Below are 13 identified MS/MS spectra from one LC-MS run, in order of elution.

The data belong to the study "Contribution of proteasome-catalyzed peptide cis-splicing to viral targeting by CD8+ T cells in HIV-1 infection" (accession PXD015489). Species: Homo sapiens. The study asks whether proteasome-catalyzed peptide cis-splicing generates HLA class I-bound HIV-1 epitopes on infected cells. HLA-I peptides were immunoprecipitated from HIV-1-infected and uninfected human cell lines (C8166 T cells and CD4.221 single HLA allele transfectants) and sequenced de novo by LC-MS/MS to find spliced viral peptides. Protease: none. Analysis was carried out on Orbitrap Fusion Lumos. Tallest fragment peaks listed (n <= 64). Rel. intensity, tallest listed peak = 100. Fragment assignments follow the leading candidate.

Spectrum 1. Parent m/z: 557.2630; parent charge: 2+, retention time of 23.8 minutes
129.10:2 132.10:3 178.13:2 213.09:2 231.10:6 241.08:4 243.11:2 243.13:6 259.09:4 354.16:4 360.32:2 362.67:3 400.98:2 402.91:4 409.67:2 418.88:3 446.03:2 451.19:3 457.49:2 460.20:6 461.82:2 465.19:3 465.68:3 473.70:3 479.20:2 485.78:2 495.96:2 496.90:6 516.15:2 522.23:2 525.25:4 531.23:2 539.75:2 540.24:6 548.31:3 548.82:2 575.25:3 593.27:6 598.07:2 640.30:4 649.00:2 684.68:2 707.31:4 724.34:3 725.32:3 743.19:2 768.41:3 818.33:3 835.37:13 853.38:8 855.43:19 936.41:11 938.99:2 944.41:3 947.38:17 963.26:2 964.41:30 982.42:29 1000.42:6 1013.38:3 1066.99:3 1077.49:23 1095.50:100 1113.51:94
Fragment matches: 132.10 y1 +L, 640.30 y5, 768.41 y6 +K, 855.43 y7 +S, 259.09 b2 +EE, 725.32 b6, 853.38 b7 +Q, 982.42 b8 +E, 243.13 y2-H2O, 241.08 b2-H2O, 593.27 b5-H2O, 707.31 b6-H2O, 354.16 b6-H2O²⁺, 835.37 b7-H2O, 964.41 b8-H2O, 231.10 a2, 1113.51 prec
Plausible peptides:
1. EESKHNQEL - 0.99
Bonds covered: 6 of 8
Species: Homo sapiens
Precursor neutral mass: 1112.511 Da

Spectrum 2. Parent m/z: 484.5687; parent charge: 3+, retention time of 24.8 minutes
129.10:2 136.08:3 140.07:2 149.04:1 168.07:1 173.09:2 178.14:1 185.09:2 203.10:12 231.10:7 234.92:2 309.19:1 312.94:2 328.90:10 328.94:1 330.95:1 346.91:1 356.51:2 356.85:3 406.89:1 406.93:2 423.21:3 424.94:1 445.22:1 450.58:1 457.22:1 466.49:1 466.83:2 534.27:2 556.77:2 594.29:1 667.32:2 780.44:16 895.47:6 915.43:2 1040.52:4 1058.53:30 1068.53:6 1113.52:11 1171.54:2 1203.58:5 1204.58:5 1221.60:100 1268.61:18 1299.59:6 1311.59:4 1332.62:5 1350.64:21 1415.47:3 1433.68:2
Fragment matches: 780.44 y6, 895.47 y7 +D, 1058.53 y8 +Y, 1221.60 y9 +Y, 1350.64 y10 +E, 231.10 b2 +TE, 1040.52 y8-H2O, 1204.58 y9-NH3, 1332.62 y10-H2O, 203.10 a2, 136.08 Imm-Y
Plausible peptides:
1. TEYYDGKTRRY - 0.99
Bonds covered: 5 of 10
Species: Homo sapiens
Precursor neutral mass: 1450.684 Da

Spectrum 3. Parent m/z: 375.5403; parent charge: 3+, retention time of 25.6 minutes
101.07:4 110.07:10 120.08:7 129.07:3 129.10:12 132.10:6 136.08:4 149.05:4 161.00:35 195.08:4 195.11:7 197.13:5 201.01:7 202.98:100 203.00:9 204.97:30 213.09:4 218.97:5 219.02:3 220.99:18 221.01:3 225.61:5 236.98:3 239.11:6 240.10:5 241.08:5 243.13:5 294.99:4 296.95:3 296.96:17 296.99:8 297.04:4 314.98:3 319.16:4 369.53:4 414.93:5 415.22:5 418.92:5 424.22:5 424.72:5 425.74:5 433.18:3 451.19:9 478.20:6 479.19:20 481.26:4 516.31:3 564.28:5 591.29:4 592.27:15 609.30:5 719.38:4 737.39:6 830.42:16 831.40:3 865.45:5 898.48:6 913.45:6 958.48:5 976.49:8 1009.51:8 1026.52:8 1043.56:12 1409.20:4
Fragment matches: 132.10 y1 +L, 516.31 y4 +KQQ, 609.30 b5, 737.39 b6 +K, 865.45 b7 +Q, 243.13 y2-NH3, 425.74 y7-NH3²⁺, 240.10 b2-H2O, 241.08 b2-NH3, 478.20 b4-H2O, 479.19 b4-NH3, 591.29 b5-H2O, 592.27 b5-NH3, 719.38 b6-H2O, 424.22 b7-H2O²⁺, 424.72 b7-NH3²⁺, 976.49 b8-NH3, 101.07 a1, 110.07 Imm-H
Plausible peptides:
1. QETHLKQQL - 0.99
Bonds covered: 4 of 8
Species: Homo sapiens
Precursor neutral mass: 1123.599 Da

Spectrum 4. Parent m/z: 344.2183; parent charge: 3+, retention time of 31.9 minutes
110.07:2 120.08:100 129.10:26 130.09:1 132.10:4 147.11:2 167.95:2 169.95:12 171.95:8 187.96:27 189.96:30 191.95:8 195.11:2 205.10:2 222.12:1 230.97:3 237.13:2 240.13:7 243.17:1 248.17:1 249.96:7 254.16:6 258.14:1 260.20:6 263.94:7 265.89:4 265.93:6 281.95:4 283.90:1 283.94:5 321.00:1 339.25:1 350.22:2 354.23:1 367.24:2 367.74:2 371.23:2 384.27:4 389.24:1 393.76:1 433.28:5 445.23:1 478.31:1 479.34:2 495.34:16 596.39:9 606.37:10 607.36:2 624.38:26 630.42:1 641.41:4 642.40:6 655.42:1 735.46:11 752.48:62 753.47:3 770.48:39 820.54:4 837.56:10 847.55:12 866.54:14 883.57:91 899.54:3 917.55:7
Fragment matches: 132.10 y1 +L, 260.20 y2 +K, 389.24 y3 +E, 630.42 y5 +LK, 393.76 y6²⁺ +R, 883.57 y7 +P, 642.40 b5, 899.54 b7 +EK, 243.17 y2-NH3, 371.23 y3-H2O, 866.54 y7-NH3, 433.28 y7-H2O²⁺, 367.24 PRL internal, 495.34 PRLK internal, 624.38 PRLKE internal, 752.48 PRLKEK internal, 120.08 Imm-F
Plausible peptides:
1. FPRLKEKL - 0.99
Bonds covered: 6 of 7
Species: Homo sapiens
Precursor neutral mass: 1029.633 Da

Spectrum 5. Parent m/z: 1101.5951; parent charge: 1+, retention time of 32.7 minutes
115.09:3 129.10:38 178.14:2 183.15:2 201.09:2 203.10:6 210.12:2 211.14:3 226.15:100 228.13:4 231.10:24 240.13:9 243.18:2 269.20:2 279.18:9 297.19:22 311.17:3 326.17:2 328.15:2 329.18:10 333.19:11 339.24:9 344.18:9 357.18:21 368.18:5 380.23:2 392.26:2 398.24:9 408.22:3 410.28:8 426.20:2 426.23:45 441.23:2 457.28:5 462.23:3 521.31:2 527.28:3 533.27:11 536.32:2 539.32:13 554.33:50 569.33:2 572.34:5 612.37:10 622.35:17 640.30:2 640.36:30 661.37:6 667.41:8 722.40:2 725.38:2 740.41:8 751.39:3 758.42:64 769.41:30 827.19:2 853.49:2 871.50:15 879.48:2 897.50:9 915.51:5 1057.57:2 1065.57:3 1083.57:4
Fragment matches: 333.19 y2 +KW, 462.23 y3 +E, 533.27 y4 +A, 661.37 y5 +K, 758.42 y6 +P, 871.50 y7 +L, 231.10 b2 +TE, 344.18 b3 +L, 441.23 b4 +P, 569.33 b5 +K, 640.36 b6 +A, 769.41 b7 +E, 897.50 b8 +K, 740.41 y6-H2O, 853.49 y7-H2O, 622.35 b6-H2O, 751.39 b7-H2O, 879.48 b8-H2O, 203.10 a2, 612.37 a6, 1083.57 prec-H2O, 297.19 PKA internal, 311.17 KAE-H2O internal, 329.18 KAE internal, 339.24 LPK internal, 410.28 LPKA internal, 426.23 PKAE internal, 457.28 KAEK internal, 554.33 PKAEK internal
Plausible peptides:
1. TELPKAEKW - 0.99
Bonds covered: 7 of 8
Species: Homo sapiens
Precursor neutral mass: 1100.588 Da

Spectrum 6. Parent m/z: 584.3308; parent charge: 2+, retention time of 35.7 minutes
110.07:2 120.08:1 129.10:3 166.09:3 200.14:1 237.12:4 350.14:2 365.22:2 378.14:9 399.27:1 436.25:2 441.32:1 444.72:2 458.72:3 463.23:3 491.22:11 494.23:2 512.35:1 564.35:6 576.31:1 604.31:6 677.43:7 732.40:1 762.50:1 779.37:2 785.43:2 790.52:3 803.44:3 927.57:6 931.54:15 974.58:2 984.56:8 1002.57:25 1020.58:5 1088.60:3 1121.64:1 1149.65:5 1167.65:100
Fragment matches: 166.09 y1 +F, 237.12 y2 +A, 365.22 y3 +K, 436.25 y4 +A, 564.35 y5 +K, 677.43 y6 +I, 790.52 y7 +L, 927.57 y8 +H, 378.14 b3 +(pyro)-QEH, 491.22 b4 +L, 604.31 b5 +I, 732.40 b6 +K, 803.44 b7 +A, 931.54 b8 +K, 1002.57 b9 +A, 785.43 b7-H2O, 984.56 b9-H2O, 350.14 a3, 463.23 a4, 576.31 a5, 974.58 a9, 1167.65 prec, 200.14 KA internal, 399.27 KAKA internal, 441.32 IKAK internal, 110.07 Imm-H, 120.08 Imm-F
Plausible peptides:
1. (pyro)-QEHLIKAKAF - 0.99
Bonds covered: 8 of 9
Species: Homo sapiens
Precursor neutral mass: 1166.647 Da

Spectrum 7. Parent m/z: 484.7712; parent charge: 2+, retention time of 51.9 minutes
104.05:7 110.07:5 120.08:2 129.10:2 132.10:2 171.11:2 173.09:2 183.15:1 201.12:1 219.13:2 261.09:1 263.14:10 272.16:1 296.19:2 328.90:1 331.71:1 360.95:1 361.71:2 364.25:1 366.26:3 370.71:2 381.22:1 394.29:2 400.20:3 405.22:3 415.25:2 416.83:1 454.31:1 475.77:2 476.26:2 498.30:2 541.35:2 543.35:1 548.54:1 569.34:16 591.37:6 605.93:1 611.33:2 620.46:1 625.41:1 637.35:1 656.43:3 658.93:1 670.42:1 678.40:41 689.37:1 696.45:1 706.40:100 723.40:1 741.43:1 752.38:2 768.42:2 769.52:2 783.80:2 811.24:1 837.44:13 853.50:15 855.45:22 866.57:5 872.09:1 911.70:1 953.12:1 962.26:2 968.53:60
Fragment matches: 132.10 y1 +L, 263.14 y2 +M, 400.20 y3 +H, 370.71 y6²⁺ +RIA, 853.50 y7 +L, 498.30 b4, 569.34 b5 +A, 706.40 b6 +H, 837.44 b7 +M, 723.40 y6-NH3, 689.37 b6-NH3, 201.12 a2, 541.35 a5, 678.40 a6, 475.77 prec-H2O²⁺, 476.26 prec-NH3²⁺, 968.53 prec, 454.31 LRIA internal, 104.05 Imm-M, 110.07 Imm-H
Plausible peptides:
1. DLRIAHML - 0.99
Bonds covered: 6 of 7
Species: Homo sapiens
Precursor neutral mass: 967.528 Da
Probable second peptide in the scan: TPILKPVSL (2+, m/z 484.31): 219.13 y2, 415.25 y4, 543.35 y5, 656.43 y6, 769.52 y7, 866.57 y8

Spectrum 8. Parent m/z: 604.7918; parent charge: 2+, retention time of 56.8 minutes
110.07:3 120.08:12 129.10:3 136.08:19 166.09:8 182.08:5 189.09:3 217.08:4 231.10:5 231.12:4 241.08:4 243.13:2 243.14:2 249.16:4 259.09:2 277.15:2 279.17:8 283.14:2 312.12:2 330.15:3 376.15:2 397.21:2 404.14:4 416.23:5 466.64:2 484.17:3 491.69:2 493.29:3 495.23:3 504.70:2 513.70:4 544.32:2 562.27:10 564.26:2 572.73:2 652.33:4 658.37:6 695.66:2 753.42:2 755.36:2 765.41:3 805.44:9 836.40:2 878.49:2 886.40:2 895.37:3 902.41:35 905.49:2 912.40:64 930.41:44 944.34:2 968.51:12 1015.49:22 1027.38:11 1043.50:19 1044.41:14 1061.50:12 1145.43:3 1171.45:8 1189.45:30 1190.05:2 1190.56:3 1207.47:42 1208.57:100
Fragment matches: 166.09 y1 +F, 279.17 y2 +I, 416.23 y3 +H, 544.32 y4 +K, 658.37 y5 +N, 805.44 y6 +F, 968.51 y7 +Y, 241.08 b2 +(pyro)-QE, 404.14 b3 +Y, 930.41 b7, 1043.50 b8 +I, 912.40 b7-H2O, 376.15 a3, 902.41 a7, 1015.49 a8, 1208.57 prec, 493.29 NKHI internal, 110.07 Imm-H, 120.08 Imm-F, 136.08 Imm-Y
Plausible peptides:
1. (pyro)-QEYFNKHIF - 0.99
Bonds covered: 7 of 8
Species: Homo sapiens
Precursor neutral mass: 1207.569 Da

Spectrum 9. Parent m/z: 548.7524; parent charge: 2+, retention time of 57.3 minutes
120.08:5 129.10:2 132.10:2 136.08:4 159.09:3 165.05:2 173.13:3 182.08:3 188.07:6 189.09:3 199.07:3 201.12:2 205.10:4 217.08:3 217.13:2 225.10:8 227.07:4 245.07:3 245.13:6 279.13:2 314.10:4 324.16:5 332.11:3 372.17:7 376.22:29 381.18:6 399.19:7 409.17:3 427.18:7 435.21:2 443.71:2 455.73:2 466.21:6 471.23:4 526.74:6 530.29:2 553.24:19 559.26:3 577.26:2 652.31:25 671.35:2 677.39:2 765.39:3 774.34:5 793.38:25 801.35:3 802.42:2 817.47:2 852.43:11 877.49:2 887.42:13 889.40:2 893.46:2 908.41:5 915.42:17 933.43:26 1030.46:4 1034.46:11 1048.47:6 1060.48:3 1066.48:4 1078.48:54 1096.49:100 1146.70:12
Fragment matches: 182.08 y1 +Y, 466.21 y3 +HF, 553.24 y4 +S, 652.31 y5 +V, 765.39 y6 +L, 852.43 y7 +S, 245.07 b2 +ED, 332.11 b3 +S, 915.42 b8, 227.07 b2-H2O, 314.10 b3-H2O, 427.18 b4-H2O, 217.08 a2, 887.42 a8, 1096.49 prec, 324.16 VSH internal, 372.17 SHF internal, 471.23 VSHF internal, 120.08 Imm-F, 136.08 Imm-Y
Plausible peptides:
1. EDSLVSHFY - 0.99
Bonds covered: 6 of 8
Species: Homo sapiens
Precursor neutral mass: 1095.490 Da

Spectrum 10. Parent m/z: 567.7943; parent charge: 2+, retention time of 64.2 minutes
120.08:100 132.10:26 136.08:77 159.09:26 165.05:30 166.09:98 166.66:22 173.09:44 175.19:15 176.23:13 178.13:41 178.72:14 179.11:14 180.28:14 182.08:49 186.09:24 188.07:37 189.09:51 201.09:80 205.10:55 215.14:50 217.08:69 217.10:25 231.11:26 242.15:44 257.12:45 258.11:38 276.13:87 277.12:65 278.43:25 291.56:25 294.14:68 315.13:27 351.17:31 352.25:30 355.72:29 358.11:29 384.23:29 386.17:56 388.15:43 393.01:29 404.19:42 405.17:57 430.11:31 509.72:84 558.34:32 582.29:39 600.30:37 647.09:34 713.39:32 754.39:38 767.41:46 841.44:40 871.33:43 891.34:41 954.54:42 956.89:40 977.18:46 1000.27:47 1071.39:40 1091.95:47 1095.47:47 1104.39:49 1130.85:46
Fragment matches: 166.09 y1 +F, 294.14 y2 +Q, 201.09 b2 +AE, 258.11 b3 +G, 386.17 b4 +Q, 600.30 b6 +LT, 713.39 b7 +L, 841.44 b8 +Q, 276.13 y2-H2O, 277.12 y2-NH3, 404.19 y3-H2O, 405.17 y3-NH3, 582.29 b6-H2O, 173.09 a2, 315.13 EGQ internal, 120.08 Imm-F
Plausible peptides:
1. AEGQLTLQQF - 0.99
Bonds covered: 7 of 9
Species: Homo sapiens
Precursor neutral mass: 1133.574 Da

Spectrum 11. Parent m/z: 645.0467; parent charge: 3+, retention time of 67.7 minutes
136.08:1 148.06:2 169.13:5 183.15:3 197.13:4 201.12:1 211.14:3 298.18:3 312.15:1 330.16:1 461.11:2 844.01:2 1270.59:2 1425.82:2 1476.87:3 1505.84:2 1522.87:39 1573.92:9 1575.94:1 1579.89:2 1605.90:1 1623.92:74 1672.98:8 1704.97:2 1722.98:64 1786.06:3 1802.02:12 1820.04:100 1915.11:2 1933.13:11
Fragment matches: 148.06 y1 +E, 1425.82 y12, 1522.87 y13 +P, 1623.92 y14 +T, 1722.98 y15 +V, 1820.04 y16 +P, 211.14 b2 +LP, 844.01 b15²⁺, 1786.06 b16 +V, 1505.84 y13-NH3, 1605.90 y14-H2O, 1704.97 y15-H2O, 1802.02 y16-H2O, 183.15 a2, 1933.13 prec, 169.13 PV-CO internal, 197.13 PV internal, 201.12 VT internal, 298.18 PVT internal
Plausible peptides:
1. LPVTPPRLVAPRFLEVE - 0.90
Bonds covered: 7 of 16
Species: Homo sapiens
Precursor neutral mass: 1932.118 Da

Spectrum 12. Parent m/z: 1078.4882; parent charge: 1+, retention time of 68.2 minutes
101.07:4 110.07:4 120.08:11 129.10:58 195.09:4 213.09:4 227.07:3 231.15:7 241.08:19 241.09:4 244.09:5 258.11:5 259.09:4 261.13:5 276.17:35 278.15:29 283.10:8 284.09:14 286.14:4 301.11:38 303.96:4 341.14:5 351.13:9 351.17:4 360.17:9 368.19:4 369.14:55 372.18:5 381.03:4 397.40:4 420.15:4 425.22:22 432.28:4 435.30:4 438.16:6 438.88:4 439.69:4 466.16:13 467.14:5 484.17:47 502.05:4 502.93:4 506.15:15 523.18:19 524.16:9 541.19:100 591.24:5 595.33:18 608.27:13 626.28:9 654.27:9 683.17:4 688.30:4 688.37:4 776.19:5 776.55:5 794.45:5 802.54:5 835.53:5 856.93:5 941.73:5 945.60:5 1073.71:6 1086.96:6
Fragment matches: 278.15 y2 +KM, 425.22 y3 +F, 595.33 y5 +GI, 241.08 b2 +(pyro)-QE, 369.14 b3 +Q, 484.17 b4 +D, 541.19 b5 +G, 654.27 b6 +I, 466.16 b4-H2O, 467.14 b4-NH3, 523.18 b5-H2O, 524.16 b5-NH3, 213.09 a2, 341.14 a3, 626.28 a6, 244.09 QD internal, 258.11 EQ internal, 276.17 FK internal, 286.14 DGI internal, 301.11 QDG internal, 101.07 Imm-Q, 120.08 Imm-F
Plausible peptides:
1. (pyro)-QEQDGIFKM - 0.99
Bonds covered: 6 of 8
Species: Homo sapiens
Precursor neutral mass: 1077.481 Da

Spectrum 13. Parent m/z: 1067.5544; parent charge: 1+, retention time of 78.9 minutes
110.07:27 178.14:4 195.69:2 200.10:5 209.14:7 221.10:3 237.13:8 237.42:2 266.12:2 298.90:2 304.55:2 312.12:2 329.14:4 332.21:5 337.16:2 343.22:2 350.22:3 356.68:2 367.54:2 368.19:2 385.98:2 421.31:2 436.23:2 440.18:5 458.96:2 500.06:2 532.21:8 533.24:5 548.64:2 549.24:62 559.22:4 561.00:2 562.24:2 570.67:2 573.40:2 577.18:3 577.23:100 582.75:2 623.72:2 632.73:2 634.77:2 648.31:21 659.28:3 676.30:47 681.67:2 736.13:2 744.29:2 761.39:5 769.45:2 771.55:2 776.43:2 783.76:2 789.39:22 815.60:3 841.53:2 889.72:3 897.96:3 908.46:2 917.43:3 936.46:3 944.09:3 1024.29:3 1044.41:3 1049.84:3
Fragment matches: 312.12 b3 +(pyro)-QEA, 440.18 b4 +Q, 577.23 b5 +H, 676.30 b6 +V, 789.39 b7 +L, 936.46 b8 +F, 559.22 b5-H2O, 659.28 b6-NH3, 549.24 a5, 648.31 a6, 761.39 a7, 908.46 a8, 200.10 AQ internal, 209.14 HV-CO internal, 237.13 HV internal, 266.12 QH internal, 329.14 EAQ internal, 337.16 AQH internal, 350.22 HVL internal, 436.23 AQHV internal, 110.07 Imm-H
Plausible peptides:
1. (pyro)-QEAQHVLFL - 0.99
Bonds covered: 6 of 8
Species: Homo sapiens
Precursor neutral mass: 1066.547 Da